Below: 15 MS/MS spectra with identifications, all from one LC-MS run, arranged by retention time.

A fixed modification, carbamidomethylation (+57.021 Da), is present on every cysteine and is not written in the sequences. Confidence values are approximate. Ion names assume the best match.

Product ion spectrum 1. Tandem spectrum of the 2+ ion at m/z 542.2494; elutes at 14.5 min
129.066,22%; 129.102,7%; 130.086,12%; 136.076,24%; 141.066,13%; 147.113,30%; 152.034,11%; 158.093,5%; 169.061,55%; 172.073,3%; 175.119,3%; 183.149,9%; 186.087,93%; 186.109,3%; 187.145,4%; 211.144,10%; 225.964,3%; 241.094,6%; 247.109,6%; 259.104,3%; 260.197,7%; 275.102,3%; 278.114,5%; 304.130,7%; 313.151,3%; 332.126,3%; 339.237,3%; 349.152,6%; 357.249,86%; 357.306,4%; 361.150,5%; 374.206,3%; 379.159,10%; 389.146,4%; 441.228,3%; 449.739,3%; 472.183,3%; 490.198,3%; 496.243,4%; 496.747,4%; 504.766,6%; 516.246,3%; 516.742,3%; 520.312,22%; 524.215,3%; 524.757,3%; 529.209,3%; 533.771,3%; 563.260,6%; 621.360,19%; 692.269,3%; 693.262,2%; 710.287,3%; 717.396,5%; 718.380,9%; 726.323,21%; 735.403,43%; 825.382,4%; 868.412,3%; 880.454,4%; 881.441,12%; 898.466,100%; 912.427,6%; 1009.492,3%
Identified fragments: 136.076 = imm. Y | 158.093 = y1-NH3 | 172.073 = b2 | 175.119 = y1 | 241.094 = b3-H2O | 259.104 = b3 | 563.260 = y4 | 726.323 = y5 | 825.382 = y6 | 912.427 = y7
Leading candidate: GNSVYCLDR
Certainty: probable, 90%
Probably mixed in: GQYNTYPIK (2+), giving 147.113 = y1 | 186.087 = b2 | 260.197 = y2 | 349.152 = b3 | 357.249 = y3 | 520.312 = y4 | 621.360 = y5 | 735.403 = y6 | 898.466 = y7

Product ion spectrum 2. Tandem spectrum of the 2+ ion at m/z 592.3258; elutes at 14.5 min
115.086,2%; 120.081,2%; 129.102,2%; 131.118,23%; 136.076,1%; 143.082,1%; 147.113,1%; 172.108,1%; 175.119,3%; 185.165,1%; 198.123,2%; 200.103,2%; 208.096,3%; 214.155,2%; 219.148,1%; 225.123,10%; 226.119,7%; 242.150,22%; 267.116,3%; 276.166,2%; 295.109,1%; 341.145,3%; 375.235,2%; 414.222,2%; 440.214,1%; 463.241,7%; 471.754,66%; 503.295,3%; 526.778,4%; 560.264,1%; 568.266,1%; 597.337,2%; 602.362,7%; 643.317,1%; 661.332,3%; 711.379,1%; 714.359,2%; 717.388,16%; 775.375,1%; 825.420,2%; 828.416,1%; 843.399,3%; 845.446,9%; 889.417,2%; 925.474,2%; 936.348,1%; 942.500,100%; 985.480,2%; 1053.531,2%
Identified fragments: 175.119 = y1 | 198.123 = internal QP-CO | 214.155 = a2 | 225.123 = b2-NH3 | 226.119 = internal QP | 242.150 = b2 | 276.166 = y2 | 341.145 = internal PQD | 375.235 = y3 | 414.222 = y7-H2O++ | 440.214 = internal PQDV | 463.241 = y8-NH3++ | 471.754 = y8++ | 503.295 = y4 | 526.778 = y9-H2O++ | 602.362 = y5 | 717.388 = y6 | 828.416 = y7-NH3 | 845.446 = y7 | 925.474 = y8-NH3 | 942.500 = y8 | 1053.531 = y9-NH3
Leading candidate: LQPQDVQVTR
Certainty: secure, 99%

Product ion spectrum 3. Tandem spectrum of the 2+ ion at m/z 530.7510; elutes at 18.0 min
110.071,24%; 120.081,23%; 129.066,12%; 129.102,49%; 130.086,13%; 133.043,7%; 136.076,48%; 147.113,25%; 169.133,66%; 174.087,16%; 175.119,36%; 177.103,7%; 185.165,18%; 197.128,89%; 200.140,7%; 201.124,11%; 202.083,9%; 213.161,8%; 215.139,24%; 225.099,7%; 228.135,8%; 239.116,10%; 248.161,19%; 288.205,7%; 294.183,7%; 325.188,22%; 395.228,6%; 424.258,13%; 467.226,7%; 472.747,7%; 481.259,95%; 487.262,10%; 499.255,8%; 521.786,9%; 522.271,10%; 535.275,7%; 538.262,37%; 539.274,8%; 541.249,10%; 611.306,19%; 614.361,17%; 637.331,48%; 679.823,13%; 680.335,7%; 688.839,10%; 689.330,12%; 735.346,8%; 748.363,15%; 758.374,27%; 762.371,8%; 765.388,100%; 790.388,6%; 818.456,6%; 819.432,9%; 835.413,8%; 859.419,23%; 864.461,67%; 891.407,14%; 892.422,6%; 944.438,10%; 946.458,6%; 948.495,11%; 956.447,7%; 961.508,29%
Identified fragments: 120.081 = imm. F | 129.102 = y1-H2O | 130.086 = y1-NH3 | 147.113 = y1 | 174.087 = a2 | 202.083 = b2 | 294.183 = y2 | 395.228 = y3 | 611.306 = y5 | 758.374 = y6 | 859.419 = y7 | 946.458 = y8
Leading candidate: NSTFSETFK
Certainty: probable, 90%
Probably mixed in: VPVQVAYER (2+), giving 175.119 = y1 | 197.128 = b2 | 424.258 = b4 | 467.226 = y3 | 538.262 = y4 | 637.331 = y5 | 765.388 = y6 | 864.461 = y7 | 961.508 = y8

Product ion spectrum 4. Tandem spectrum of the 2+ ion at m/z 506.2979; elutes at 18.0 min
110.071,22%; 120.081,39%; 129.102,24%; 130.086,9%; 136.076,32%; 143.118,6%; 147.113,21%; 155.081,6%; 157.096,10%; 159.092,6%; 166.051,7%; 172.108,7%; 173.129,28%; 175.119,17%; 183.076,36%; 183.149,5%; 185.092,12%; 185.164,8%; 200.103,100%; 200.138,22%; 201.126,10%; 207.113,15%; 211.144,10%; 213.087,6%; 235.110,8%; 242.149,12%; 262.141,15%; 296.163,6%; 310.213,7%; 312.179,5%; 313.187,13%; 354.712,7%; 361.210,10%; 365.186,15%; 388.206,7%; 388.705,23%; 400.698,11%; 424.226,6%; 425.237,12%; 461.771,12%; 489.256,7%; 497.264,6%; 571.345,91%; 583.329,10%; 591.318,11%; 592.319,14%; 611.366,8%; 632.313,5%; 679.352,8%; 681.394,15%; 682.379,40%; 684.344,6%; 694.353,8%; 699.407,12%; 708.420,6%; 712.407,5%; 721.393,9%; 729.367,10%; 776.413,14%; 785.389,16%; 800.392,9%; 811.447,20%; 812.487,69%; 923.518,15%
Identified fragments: 129.102 = y1-H2O | 130.086 = y1-NH3 | 147.113 = y1 | 172.108 = a2 | 183.076 = b2-NH3 | 183.149 = internal PL-CO | 200.103 = b2 | 211.144 = internal PL | 242.149 = internal QI | 262.141 = y2 | 296.163 = b3-NH3 | 310.213 = internal PLV | 313.187 = b3 | 361.210 = y3 | 425.237 = internal PLVD | 461.771 = y8-H2O++ | 571.345 = y5 | 681.394 = y6-H2O | 682.379 = y6-NH3 | 699.407 = y6 | 812.487 = y7 | 923.518 = y8-NH3
Leading candidate: AQIQPLVDK
Certainty: secure, 99%

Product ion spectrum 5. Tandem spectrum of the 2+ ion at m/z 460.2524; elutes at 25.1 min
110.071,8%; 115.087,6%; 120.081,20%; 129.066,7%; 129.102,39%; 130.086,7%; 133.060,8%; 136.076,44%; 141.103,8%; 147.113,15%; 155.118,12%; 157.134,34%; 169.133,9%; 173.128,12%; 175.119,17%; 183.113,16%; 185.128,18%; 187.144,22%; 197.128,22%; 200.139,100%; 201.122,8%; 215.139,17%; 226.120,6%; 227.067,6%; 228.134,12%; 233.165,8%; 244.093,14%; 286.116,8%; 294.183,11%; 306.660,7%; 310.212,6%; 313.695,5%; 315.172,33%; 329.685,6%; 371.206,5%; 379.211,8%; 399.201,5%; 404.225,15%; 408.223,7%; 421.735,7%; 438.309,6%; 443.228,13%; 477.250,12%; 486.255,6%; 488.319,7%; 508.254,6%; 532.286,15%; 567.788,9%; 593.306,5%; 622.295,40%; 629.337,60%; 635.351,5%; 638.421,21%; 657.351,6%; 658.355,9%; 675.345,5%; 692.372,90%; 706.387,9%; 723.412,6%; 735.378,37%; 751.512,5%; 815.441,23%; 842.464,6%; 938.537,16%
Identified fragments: 120.081 = imm. F | 129.102 = y1-H2O | 130.086 = y1-NH3 | 147.113 = y1 | 200.139 = a2 | 228.134 = b2 | 286.116 = internal GNN | 294.183 = y2 | 371.206 = a4 | 399.201 = b4 | 635.351 = y5 | 675.345 = y6-NH3 | 692.372 = y6
Leading candidate: NIGNNLFK
Certainty: secure, 99%
Probably mixed in: VTLKPVLPQTQR (3+), giving 175.119 = y1 | 201.122 = b2 | 404.225 = y3 | 532.286 = y4 | 629.337 = y5 | 638.421 = b6 | 751.512 = b7 | 938.537 = y8

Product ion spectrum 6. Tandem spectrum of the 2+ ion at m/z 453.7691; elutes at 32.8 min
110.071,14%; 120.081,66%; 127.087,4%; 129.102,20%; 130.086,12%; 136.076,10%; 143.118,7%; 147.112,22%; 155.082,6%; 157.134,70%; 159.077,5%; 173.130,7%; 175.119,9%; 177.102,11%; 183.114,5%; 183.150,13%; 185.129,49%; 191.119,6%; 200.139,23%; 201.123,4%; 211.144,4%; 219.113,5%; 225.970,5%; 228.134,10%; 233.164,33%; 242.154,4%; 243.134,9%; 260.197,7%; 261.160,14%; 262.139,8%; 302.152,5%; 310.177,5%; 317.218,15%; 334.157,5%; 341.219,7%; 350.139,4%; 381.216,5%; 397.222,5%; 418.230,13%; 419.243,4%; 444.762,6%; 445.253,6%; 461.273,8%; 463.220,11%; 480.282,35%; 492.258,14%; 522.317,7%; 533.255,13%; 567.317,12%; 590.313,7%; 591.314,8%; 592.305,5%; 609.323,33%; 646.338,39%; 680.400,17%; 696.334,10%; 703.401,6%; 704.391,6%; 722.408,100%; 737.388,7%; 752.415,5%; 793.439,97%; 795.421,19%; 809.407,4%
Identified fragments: 129.102 = y1-H2O | 130.086 = y1-NH3 | 136.076 = imm. Y | 147.112 = y1 | 157.134 = a2 | 185.129 = b2 | 243.134 = internal LE | 260.197 = y2 | 317.218 = y3 | 397.222 = y7++ | 444.762 = prec-H2O++ | 445.253 = prec-NH3++ | 463.220 = internal LEYG | 480.282 = y4 | 590.313 = b5 | 591.314 = y5-H2O | 592.305 = y5-NH3 | 609.323 = y5 | 704.391 = y6-H2O | 722.408 = y6 | 793.439 = y7
Leading candidate: LALEYGIK
Certainty: secure, 99%

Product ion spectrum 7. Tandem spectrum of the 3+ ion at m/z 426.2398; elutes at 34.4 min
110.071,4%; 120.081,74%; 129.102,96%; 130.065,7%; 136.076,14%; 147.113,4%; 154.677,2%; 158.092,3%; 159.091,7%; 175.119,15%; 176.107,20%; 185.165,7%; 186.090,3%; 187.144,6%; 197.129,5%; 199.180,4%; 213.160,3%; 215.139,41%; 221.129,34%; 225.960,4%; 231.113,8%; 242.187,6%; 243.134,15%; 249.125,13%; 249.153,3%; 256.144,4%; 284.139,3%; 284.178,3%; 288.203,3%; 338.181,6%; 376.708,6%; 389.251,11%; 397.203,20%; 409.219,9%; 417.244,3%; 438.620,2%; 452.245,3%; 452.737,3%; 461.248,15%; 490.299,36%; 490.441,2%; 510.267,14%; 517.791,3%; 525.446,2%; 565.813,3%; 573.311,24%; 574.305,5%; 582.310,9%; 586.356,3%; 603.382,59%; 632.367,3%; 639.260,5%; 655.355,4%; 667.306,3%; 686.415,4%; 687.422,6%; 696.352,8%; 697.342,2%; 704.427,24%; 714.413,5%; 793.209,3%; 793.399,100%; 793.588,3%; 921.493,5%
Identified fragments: 136.076 = imm. Y | 158.092 = y1-NH3 | 159.091 = imm. W | 175.119 = y1 | 215.139 = a2 | 243.134 = b2 | 338.181 = y2 | 397.203 = y6++ | 409.219 = y3 | 452.245 = y7-H2O++ | 452.737 = y7-NH3++ | 461.248 = y7++ | 510.267 = y4 | 517.791 = y8++ | 573.311 = y9-H2O++ | 582.310 = y9++ | 696.352 = y5 | 793.399 = y6 | 921.493 = y7
Leading candidate: LEIKPWTAYR
Certainty: secure, 99%
Probably mixed in: FTLTTLR (2+), giving 249.125 = b2 | 288.203 = y2 | 389.251 = y3 | 490.299 = y4 | 603.382 = y5 | 704.427 = y6

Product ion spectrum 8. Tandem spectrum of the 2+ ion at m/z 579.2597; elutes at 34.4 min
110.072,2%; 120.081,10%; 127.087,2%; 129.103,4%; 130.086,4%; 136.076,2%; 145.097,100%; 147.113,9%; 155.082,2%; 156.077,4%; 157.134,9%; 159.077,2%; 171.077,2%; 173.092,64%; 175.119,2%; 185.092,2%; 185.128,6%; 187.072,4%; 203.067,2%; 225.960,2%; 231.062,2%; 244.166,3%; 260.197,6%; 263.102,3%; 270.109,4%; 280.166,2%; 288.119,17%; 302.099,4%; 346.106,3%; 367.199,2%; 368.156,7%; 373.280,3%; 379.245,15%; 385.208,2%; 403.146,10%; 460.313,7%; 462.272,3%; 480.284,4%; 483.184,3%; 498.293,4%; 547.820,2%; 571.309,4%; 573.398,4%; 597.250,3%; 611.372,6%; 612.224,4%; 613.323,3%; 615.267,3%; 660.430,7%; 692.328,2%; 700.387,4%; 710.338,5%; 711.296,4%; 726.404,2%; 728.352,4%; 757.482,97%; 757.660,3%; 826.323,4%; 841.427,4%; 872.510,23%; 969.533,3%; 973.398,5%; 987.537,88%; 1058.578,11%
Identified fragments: 110.072 = imm. H | 120.081 = imm. F | 156.077 = y1 | 157.134 = a2 | 185.128 = b2 | 368.156 = y3 | 483.184 = y4 | 612.224 = y5 | 711.296 = y6 | 826.323 = y7 | 973.398 = y8
Leading candidate: LAFDVEDPDH
Certainty: probable, 90%

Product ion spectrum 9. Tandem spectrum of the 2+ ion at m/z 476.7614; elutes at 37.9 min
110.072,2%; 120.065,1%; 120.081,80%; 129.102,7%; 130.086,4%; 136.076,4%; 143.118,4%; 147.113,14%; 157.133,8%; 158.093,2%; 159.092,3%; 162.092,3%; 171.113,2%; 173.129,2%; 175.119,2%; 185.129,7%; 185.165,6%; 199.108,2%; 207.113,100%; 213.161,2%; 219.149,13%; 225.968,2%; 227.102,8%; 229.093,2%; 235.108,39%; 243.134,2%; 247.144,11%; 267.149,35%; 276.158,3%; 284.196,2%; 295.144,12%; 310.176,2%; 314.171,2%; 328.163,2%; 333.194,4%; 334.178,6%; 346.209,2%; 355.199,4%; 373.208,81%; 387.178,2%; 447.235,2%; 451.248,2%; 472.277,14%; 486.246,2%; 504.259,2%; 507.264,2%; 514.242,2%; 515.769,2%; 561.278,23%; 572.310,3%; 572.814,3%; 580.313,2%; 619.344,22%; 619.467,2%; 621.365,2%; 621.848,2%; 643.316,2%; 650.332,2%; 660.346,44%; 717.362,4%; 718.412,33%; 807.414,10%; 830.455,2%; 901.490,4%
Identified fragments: 120.081 = imm. F | 129.102 = y1-H2O | 130.086 = y1-NH3 | 147.113 = y1 | 199.108 = internal PE-CO | 207.113 = a2 | 219.149 = internal FV-CO | 227.102 = internal PE | 235.108 = b2 | 247.144 = internal FV | 276.158 = y2 | 310.176 = y5++ | 334.178 = b3 | 346.209 = internal VFV | 355.199 = y3-H2O | 373.208 = y3 | 472.277 = y4 | 580.313 = b5 | 619.344 = y5 | 718.412 = y6
Leading candidate: SFVFVPEK
Certainty: secure, 99%

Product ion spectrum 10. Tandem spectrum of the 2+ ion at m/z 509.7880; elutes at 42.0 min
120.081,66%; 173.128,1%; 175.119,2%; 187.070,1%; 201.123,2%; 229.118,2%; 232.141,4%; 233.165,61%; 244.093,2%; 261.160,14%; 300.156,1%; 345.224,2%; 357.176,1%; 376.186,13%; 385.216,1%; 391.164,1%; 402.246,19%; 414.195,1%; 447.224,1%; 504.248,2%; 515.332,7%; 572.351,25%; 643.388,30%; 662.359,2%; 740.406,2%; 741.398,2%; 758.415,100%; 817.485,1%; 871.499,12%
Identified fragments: 120.081 = imm. F | 175.119 = y1 | 187.070 = internal DA | 201.123 = internal LD-CO | 229.118 = internal LD | 232.141 = y2 | 233.165 = a2 | 244.093 = internal DAG | 261.160 = b2 | 300.156 = internal LDA | 345.224 = y3 | 357.176 = internal LDAG | 376.186 = b3 | 385.216 = y4-NH3 | 402.246 = y4 | 447.224 = b4 | 504.248 = b5 | 515.332 = y5 | 572.351 = y6 | 643.388 = y7 | 740.406 = y8-H2O | 758.415 = y8 | 871.499 = y9
Leading candidate: FLDAGIGIGR
Certainty: secure, 99%

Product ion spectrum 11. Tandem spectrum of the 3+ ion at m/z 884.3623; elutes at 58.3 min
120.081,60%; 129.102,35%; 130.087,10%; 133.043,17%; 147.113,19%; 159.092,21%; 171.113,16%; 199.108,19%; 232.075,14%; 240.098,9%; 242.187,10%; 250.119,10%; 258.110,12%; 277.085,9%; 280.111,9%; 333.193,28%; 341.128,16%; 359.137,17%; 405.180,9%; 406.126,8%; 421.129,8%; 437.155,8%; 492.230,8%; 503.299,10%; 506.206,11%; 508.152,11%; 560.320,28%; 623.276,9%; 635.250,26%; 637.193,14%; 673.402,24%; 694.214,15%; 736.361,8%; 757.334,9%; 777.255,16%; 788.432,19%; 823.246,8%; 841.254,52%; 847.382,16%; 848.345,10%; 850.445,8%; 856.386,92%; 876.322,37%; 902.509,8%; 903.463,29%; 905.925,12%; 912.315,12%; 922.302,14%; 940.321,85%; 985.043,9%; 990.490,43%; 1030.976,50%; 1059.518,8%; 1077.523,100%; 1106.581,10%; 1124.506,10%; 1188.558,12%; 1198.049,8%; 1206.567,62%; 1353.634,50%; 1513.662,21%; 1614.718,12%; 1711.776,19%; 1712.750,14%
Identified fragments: 120.081 = imm. F | 129.102 = y1-H2O | 130.087 = y1-NH3 | 133.043 = imm. C(cam) | 147.113 = y1 | 159.092 = imm. W | 171.113 = internal LG | 199.108 = internal PT | 232.075 = b2 | 277.085 = internal M(+15.99)E | 333.193 = y2 | 341.128 = internal PTC-H2O | 359.137 = internal PTC | 406.126 = internal M(+15.99)EE | 503.299 = y4 | 506.206 = internal PTCF | 508.152 = b4 | 560.320 = y5 | 635.250 = internal PTCFE | 637.193 = b5 | 673.402 = y6 | 694.214 = b6 | 757.334 = y13++ | 777.255 = b7-CH4SO | 788.432 = y7 | 823.246 = b7-H2O | 841.254 = b7 | 847.382 = y15-H2O++ | 856.386 = y15++ | 876.322 = b8-CH4SO | 903.463 = y8 | 905.925 = y16++ | 940.321 = b8 | 990.490 = y9 | 1059.518 = y10-H2O | 1077.523 = y10 | 1188.558 = y11-H2O | 1206.567 = y11 | 1353.634 = y12 | 1513.662 = y13 | 1614.718 = y14 | 1711.776 = y15
Leading candidate: ACM(+15.99)EEGM(+15.99)VPTCFESSDDLGGLWK
Certainty: secure, 99%

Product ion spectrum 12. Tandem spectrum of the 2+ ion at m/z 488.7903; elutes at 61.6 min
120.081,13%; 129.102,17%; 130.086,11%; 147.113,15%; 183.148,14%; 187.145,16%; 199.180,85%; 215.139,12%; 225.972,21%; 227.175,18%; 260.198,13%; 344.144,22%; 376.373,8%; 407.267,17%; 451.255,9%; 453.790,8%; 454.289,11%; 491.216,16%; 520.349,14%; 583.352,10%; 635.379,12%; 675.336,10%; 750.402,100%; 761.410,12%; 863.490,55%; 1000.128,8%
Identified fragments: 120.081 = imm. F | 129.102 = y1-H2O | 130.086 = y1-NH3 | 147.113 = y1 | 199.180 = a2 | 227.175 = b2 | 260.198 = y2 | 344.144 = internal LDD | 407.267 = y3 | 491.216 = internal DDLF | 520.349 = y4 | 635.379 = y5 | 750.402 = y6 | 863.490 = y7
Leading candidate: LLDDLFLK
Certainty: secure, 99%

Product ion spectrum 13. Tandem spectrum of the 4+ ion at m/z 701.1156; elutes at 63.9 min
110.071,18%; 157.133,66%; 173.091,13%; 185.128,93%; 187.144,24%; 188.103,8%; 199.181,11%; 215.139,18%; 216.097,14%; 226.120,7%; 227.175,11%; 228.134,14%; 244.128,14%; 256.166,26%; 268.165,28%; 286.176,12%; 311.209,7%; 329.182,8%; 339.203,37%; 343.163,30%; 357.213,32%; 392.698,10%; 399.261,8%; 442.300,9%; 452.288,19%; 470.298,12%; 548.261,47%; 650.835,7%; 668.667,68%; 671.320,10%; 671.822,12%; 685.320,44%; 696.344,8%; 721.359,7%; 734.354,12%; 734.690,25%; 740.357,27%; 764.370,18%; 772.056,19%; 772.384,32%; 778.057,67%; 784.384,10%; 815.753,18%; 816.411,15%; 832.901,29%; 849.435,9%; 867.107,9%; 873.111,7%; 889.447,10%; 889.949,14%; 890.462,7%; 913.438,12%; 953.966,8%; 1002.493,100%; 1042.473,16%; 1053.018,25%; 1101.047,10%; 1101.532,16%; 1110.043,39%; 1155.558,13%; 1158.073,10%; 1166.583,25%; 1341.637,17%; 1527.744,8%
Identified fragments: 110.071 = imm. H | 157.133 = a2 | 173.091 = internal AT | 185.128 = b2 | 187.144 = internal TI-CO | 188.103 = internal NT-CO | 199.181 = internal IL-CO | 215.139 = internal TI | 216.097 = internal NT | 226.120 = internal AAT-H2O | 227.175 = internal IL | 228.134 = internal LN | 244.128 = internal AAT | 256.166 = b3 | 268.165 = internal ATI-H2O | 286.176 = internal ATI | 329.182 = internal LNT | 339.203 = b4-H2O | 343.163 = y6++ | 357.213 = b4 | 392.698 = y7++ | 399.261 = internal ATIL | 442.300 = a5 | 452.288 = b5-H2O | 470.298 = b5 | 548.261 = y5 | 668.667 = y17+++ | 671.320 = y11++ | 671.822 = y11++ 13C | 685.320 = y6 | 740.357 = y19+++ | 764.370 = y13++ | 778.057 = y20+++ | 784.384 = y7 | 815.753 = y21+++ | 832.901 = y14++ | 849.435 = y22+++ | 873.111 = y23+++ | 889.447 = y15++ | 889.949 = y15++ 13C | 913.438 = y8 | 953.966 = y16++ | 1002.493 = y17++ | 1042.473 = y9 | 1053.018 = y18++ | 1101.532 = y19-NH3++ | 1110.043 = y19++ | 1155.558 = y10 | 1158.073 = y20-NH3++ | 1166.583 = y20++ | 1341.637 = y11 | 1527.744 = y13
Leading candidate: IAATILNTPELHSVWLEEVHGMANR
Certainty: secure, 99%

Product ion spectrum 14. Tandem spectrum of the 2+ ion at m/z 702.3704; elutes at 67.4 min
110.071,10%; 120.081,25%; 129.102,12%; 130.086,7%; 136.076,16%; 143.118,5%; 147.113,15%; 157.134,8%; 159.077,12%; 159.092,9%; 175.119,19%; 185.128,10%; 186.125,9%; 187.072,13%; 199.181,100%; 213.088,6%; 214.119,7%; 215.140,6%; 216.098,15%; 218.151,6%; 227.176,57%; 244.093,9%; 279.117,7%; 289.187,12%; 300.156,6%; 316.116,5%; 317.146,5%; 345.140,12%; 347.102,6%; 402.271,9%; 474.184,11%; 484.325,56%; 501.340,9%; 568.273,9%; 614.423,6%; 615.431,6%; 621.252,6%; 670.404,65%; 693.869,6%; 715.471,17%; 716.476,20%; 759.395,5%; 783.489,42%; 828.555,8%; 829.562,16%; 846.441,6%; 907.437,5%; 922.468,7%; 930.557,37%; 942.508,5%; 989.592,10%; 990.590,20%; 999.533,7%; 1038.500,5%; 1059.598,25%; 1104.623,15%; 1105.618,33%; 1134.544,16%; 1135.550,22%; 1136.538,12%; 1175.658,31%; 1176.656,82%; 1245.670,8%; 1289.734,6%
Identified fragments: 120.081 = imm. F | 159.077 = b2 | 159.092 = imm. W | 175.119 = y1 | 216.098 = b3 | 244.093 = internal GGE | 316.116 = internal GEE | 317.146 = a4 | 345.140 = b4 | 474.184 = b5 | 484.325 = y4 | 621.252 = b6 | 670.404 = y5 | 783.489 = y6 | 930.557 = y7 | 1059.598 = y8 | 1245.670 = y10
Leading candidate: TGGEEFLWPVIR
Certainty: secure, 99%
Probably mixed in: LLADCLTIVIAAK (2+), giving 147.113 = y1 | 218.151 = y2 | 227.176 = b2 | 289.187 = y3 | 402.271 = y4 | 501.340 = y5 | 614.423 = y6 | 715.471 = y7 | 828.555 = y8

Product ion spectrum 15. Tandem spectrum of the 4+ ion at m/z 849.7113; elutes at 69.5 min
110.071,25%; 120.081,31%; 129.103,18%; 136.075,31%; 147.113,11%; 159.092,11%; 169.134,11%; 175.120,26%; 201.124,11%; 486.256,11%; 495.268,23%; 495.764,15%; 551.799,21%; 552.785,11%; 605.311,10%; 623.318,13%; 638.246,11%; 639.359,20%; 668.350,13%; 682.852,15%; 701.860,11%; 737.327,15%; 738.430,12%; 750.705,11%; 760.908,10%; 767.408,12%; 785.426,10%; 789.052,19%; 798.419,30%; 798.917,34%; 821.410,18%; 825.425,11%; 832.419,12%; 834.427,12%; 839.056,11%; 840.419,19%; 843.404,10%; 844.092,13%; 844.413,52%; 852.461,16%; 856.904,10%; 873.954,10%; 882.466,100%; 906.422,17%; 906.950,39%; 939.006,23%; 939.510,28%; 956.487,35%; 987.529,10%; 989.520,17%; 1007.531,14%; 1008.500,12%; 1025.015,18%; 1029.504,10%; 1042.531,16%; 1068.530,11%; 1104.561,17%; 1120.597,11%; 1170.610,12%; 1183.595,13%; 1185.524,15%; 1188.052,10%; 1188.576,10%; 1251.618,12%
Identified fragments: 110.071 = imm. H | 120.081 = imm. F | 175.120 = y1 | 551.799 = b11-H2O++ | 605.311 = b6-H2O | 623.318 = b6 | 668.350 = y6 | 767.408 = y7 | 798.419 = y15++ | 798.917 = y15++ 13C | 825.425 = y16-NH3++ | 873.954 = y17-NH3++ | 882.466 = y17++ | 939.006 = y18++ | 939.510 = y18++ 13C | 989.520 = b10-H2O | 1007.531 = b10 | 1042.531 = y10 | 1120.597 = b11 | 1170.610 = y11
Leading candidate: GHLESVPVSTIVTQAIPAPTNLQFGAVGADHIR
Certainty: probable, 90%

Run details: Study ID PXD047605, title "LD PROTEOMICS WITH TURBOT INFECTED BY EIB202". Source organism: Scophthalmus maximus. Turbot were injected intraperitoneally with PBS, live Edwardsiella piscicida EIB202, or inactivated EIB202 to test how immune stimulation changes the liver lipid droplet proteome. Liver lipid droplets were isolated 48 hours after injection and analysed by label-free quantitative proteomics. Enzyme used for proteolysis: trypsin. The mass spectrometer used was Q Exactive HF, with HCD as the fragmentation method.